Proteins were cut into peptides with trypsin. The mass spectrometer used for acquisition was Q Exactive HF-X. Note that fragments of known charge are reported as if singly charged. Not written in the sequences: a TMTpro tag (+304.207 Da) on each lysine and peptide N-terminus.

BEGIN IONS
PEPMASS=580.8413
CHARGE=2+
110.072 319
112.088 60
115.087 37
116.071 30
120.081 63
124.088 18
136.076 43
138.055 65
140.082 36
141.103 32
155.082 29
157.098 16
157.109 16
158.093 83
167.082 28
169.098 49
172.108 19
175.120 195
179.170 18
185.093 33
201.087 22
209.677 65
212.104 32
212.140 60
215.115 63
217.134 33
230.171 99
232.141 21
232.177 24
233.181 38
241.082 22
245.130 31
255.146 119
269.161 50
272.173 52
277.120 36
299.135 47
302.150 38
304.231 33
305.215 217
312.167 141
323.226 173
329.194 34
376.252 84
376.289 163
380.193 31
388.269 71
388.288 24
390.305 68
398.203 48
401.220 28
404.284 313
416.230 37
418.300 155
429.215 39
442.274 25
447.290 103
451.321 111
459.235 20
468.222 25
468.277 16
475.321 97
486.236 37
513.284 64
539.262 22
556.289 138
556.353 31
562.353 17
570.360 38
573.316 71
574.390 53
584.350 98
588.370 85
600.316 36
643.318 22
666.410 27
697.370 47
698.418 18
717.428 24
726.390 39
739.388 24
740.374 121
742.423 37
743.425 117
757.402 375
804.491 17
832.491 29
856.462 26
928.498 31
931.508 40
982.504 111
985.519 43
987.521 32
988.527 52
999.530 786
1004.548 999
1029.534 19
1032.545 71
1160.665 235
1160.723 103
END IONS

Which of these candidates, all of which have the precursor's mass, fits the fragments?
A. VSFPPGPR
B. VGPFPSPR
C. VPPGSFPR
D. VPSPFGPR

Answer: D, VPSPFGPR. The b and y ion matches total 6 for A, 4 for B, 4 for C and 8 for D.

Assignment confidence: 95%
Fragment annotation: 112.088 (immonium R-17); 120.081 (immonium F); 157.109 (y1-18); 158.093 (y1-17); 175.120 (y1); 255.146 (y2-17); 272.173 (y2); 302.150 (internal PFG); 305.215 (intact tag); 312.167 (y3-17); 329.194 (y3); 376.289 (a1); 404.284 (b1); 429.215 (internal PSPF); 459.235 (y4-17); 486.236 (internal PSPFG); 556.289 (y5-17); 570.360 (b3-18); 573.316 (y5); 588.370 (b3); 643.318 (y6-17); 739.388 (y7-18); 740.374 (y7-17); 757.402 (y7); 832.491 (b5)